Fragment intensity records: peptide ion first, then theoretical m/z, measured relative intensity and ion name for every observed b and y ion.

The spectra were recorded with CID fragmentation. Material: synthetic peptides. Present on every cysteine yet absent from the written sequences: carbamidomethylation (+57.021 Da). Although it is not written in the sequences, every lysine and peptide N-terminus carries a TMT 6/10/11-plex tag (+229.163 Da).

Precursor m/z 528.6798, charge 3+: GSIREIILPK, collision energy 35
237.17 | 100 (y2++)
293.71 | 20 (y3++)
322.21 | 230 (b4++)
374.22 | 60 (b2)
376.28 | 230 (y1)
386.73 | 280 (b5++)
443.27 | 250 (b6++)
471.32 | 40 (y6++)
473.33 | 999 (y2)
487.31 | 90 (b3)
499.81 | 240 (b7++)
549.37 | 40 (y7++)
556.36 | 509 (b8++)
586.41 | 230 (y3)
604.88 | 80 (b9++)
605.91 | 40 (y8++)
649.42 | 40 (y9++)
699.50 | 140 (y4)
812.58 | 130 (y5)
885.54 | 20 (b6)
941.62 | 50 (y6)
998.62 | 40 (b7)
1111.70 | 90 (b8)

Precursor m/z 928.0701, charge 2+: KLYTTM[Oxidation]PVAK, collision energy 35
376.28 | 519 (y1)
447.31 | 490 (y2)
533.34 | 70 (b5++)
546.38 | 20 (y3)
587.43 | 609 (b1)
606.86 | 60 (b6++)
634.86 | 20 (y9++)
643.43 | 999 (y4)
655.38 | 30 (b7++)
700.51 | 629 (b2)
704.92 | 160 (b8++)
740.44 | 250 (b9++)
790.47 | 170 (y5)
863.58 | 500 (b3)
891.52 | 150 (y6)
964.62 | 200 (b4)
992.56 | 210 (y7)
1065.67 | 310 (b5)
1155.63 | 280 (y8)
1212.71 | 460 (b6)
1268.71 | 250 (y9)
1309.76 | 10 (b7)
1408.83 | 270 (b8)
1479.86 | 270 (b9)

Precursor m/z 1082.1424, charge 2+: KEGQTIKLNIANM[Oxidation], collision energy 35
587.43 | 132 (b1)
691.34 | 11 (y6)
716.47 | 187 (b2)
724.41 | 285 (y11++)
736.97 | 230 (b7++)
773.49 | 44 (b3)
788.93 | 121 (y12++)
793.52 | 285 (b8++)
850.54 | 483 (b9++)
901.55 | 88 (b4)
907.08 | 889 (b10++)
942.60 | 527 (b11++)
999.62 | 999 (b12++)
1002.60 | 121 (b5)
1048.60 | 88 (y7)
1115.68 | 143 (b6)
1161.69 | 22 (y8)
1262.73 | 22 (y9)
1447.81 | 110 (y11)
1472.94 | 77 (b7)
1576.86 | 55 (y12)
1586.02 | 55 (b8)
1700.07 | 22 (b9)
1813.15 | 11 (b10)